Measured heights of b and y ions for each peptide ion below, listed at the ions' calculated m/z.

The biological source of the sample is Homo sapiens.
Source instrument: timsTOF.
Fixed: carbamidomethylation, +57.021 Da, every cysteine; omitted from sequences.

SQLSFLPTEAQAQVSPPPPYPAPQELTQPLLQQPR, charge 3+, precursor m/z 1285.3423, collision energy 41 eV
<peaks>
mz:400.230 int:0.47 y3
mz:528.289 int:0.54 y4
mz:563.282 int:0.39 b5
mz:676.366 int:1.00 b6
mz:851.510 int:0.43 y7
mz:858.476 int:0.46 y15^2
mz:979.568 int:0.54 y8
mz:1003.509 int:0.30 b9
mz:1085.586 int:0.35 y19^2
mz:1134.113 int:0.92 y20^2
mz:1322.743 int:0.41 y11
mz:1390.740 int:0.33 y25^2
mz:1587.801 int:0.29 b15
mz:1589.830 int:0.69 y29^2
</peaks>

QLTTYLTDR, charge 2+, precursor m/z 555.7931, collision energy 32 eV
<peaks>
mz:290.146 int:0.66 y2
mz:343.198 int:1.00 b3
mz:391.194 int:0.87 y3
mz:504.278 int:0.61 y4
mz:667.341 int:0.84 y5
mz:768.389 int:0.69 y6
mz:869.436 int:0.59 y7
mz:982.520 int:0.28 y8
</peaks>

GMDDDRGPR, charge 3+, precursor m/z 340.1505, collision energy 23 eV
<peaks>
mz:243.151 int:0.59 y4^2
mz:272.172 int:0.74 y2
mz:300.664 int:1.00 y5^2
mz:329.193 int:0.51 y3
mz:358.178 int:0.64 y6^2
mz:415.691 int:0.63 y7^2
mz:485.294 int:0.32 y4
mz:600.321 int:0.30 y5
mz:690.251 int:0.38 b6
mz:715.348 int:0.38 y6
mz:830.375 int:0.17 y7
</peaks>

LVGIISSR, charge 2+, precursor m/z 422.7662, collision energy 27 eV
<peaks>
mz:213.160 int:0.01 b2
mz:262.151 int:0.02 y2
mz:270.181 int:0.01 b3
mz:349.183 int:0.03 y3
mz:383.265 int:0.01 b4
mz:462.267 int:0.19 y4
mz:575.351 int:0.06 y5
mz:583.381 int:0.01 b6
mz:632.373 int:1.00 y6
mz:731.441 int:0.04 y7
</peaks>

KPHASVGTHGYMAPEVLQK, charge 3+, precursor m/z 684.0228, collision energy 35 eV
<peaks>
mz:363.214 int:0.58 b3
mz:486.754 int:0.45 b10^2
mz:487.324 int:0.66 y4
mz:568.294 int:0.53 y10^2
mz:620.352 int:1.00 b6
mz:633.806 int:0.45 b12^2
mz:669.325 int:0.62 b13^2
mz:677.373 int:0.51 b7
mz:687.348 int:0.21 y12^2
mz:713.419 int:0.43 y6
mz:784.456 int:0.56 y7
mz:831.906 int:0.58 b16^2
mz:888.448 int:0.38 b17^2
mz:912.957 int:0.38 y17^2
mz:915.497 int:0.36 y8
mz:1078.560 int:0.81 y9
mz:1135.564 int:0.40 b11
mz:1135.582 int:0.27 y10
mz:1272.641 int:0.24 y11
mz:1337.642 int:0.64 b13
</peaks>

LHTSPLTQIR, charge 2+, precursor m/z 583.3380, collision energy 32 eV
<peaks>
mz:251.150 int:0.34 b2
mz:352.198 int:0.27 b3
mz:416.262 int:0.19 y3
mz:517.309 int:0.22 y4
mz:727.446 int:0.28 y6
mz:750.414 int:0.13 b7
mz:814.478 int:0.44 y7
mz:878.473 int:0.44 b8
mz:915.526 int:1.00 y8
mz:1052.585 int:0.32 y9
</peaks>

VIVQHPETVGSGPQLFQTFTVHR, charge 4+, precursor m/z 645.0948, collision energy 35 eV
<peaks>
mz:312.178 int:0.63 y2
mz:402.224 int:0.44 b7^2
mz:411.246 int:0.41 y3
mz:440.287 int:0.55 b4
mz:502.282 int:0.50 b9^2
mz:512.294 int:0.46 y4
mz:518.272 int:0.62 y8^2
mz:574.814 int:0.70 y9^2
mz:577.346 int:0.33 b5
mz:602.820 int:0.58 b12^2
mz:651.346 int:0.50 b13^2
mz:659.362 int:0.24 y5
mz:687.370 int:0.51 y11^2
mz:715.375 int:0.17 b14^2
mz:760.410 int:1.00 y6
mz:787.907 int:0.54 y14^2
mz:803.441 int:0.17 b7
mz:888.469 int:0.39 y7
mz:904.489 int:0.36 b8
mz:1001.013 int:0.59 y18^2
mz:1003.557 int:0.29 b9
mz:1035.537 int:0.58 y8
mz:1060.579 int:0.29 b10
mz:1069.542 int:0.34 y19^2
mz:1147.611 int:0.17 b11
mz:1148.621 int:0.42 y9
mz:1204.632 int:0.27 b12
mz:1276.680 int:0.25 y10
mz:1373.732 int:0.17 y11
</peaks>

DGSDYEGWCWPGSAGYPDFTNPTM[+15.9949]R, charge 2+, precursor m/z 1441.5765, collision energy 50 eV
<peaks>
mz:520.255 int:0.83 y4
mz:634.298 int:0.65 y5
mz:667.221 int:0.86 b6
mz:724.242 int:0.25 b7
mz:735.345 int:1.00 y6
mz:997.441 int:0.31 y8
mz:1094.494 int:0.44 y9
mz:1256.431 int:0.38 b10
mz:1353.484 int:0.29 b11
mz:1568.575 int:0.31 b14
mz:1626.722 int:0.35 y15
</peaks>

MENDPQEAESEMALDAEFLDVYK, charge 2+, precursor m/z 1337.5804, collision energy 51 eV
<peaks>
mz:409.245 int:1.00 y3
mz:490.160 int:0.58 b4
mz:524.271 int:0.65 y4
mz:844.314 int:0.51 b7
mz:915.351 int:0.43 b8
mz:1044.394 int:0.91 b9
mz:1099.531 int:0.60 y9
mz:1212.615 int:0.88 y10
mz:1260.469 int:0.48 b11
mz:1283.652 int:0.26 y11
mz:1462.546 int:0.52 b13
mz:1575.630 int:0.38 b14
</peaks>

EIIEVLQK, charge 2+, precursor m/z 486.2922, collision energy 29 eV
<peaks>
mz:243.134 int:0.20 b2
mz:275.171 int:0.21 y2
mz:356.218 int:0.14 b3
mz:388.255 int:0.26 y3
mz:485.261 int:0.32 b4
mz:487.324 int:0.40 y4
mz:584.329 int:0.23 b5
mz:616.366 int:1.00 y5
mz:729.451 int:0.97 y6
mz:842.535 int:0.27 y7
</peaks>